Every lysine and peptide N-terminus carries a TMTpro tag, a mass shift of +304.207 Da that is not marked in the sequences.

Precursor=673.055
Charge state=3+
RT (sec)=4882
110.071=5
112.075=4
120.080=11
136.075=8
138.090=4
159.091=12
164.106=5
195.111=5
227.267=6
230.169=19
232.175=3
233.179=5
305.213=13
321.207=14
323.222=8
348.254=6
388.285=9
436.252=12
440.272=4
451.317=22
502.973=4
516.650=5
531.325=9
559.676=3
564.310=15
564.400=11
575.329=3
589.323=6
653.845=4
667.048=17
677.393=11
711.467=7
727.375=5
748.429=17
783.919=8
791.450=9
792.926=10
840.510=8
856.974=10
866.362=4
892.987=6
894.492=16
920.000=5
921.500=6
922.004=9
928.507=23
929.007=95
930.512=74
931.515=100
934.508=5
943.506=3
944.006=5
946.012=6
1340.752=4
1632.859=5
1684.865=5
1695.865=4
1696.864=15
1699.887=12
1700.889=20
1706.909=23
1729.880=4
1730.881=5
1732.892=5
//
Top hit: MQIAWSREFLK
Probability: 99%
Other possibilities: none in contention
PTMs: only the fixed ones
Formula: C81[13C]14H151N19[15N]4O22S
Calculated mass: 2016.1476 Da
Matched intensity: 25%
Bonds covered: 9 of 10
Source protein: Plasminogen receptor (KT) (PLGRKT, Q9HBL7)
Location: 45-55
Protein's organism: Homo sapiens
Residues whose order the peaks leave open: S6-R7
Annotated peaks: y_1 (451.32); b_4 (748.43); precursor-H2O³⁺ (667.05); b_2 (564.31); cleaved tag (305.21); b_1 (436.25); imm(W) (159.09); y_2 (564.40); b_3 (677.39); imm(F) (120.08); y_10²⁺ (791.45); y_4 (840.51); b_10²⁺ (783.92); y_3 (711.47); b_7²⁺ (589.32); b_5 (934.51); b_9²⁺ (727.38); y_8 (1340.75); b_8²⁺ (653.85)

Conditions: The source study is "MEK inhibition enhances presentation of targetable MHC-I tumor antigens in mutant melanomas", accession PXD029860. Source species: Homo sapiens. Conditions of this sample: strain: SK-MEL-28; material: melanoma cells. Enzyme: trypsin. Fragment spectra were generated by HCD and measured on Orbitrap Exploris 480.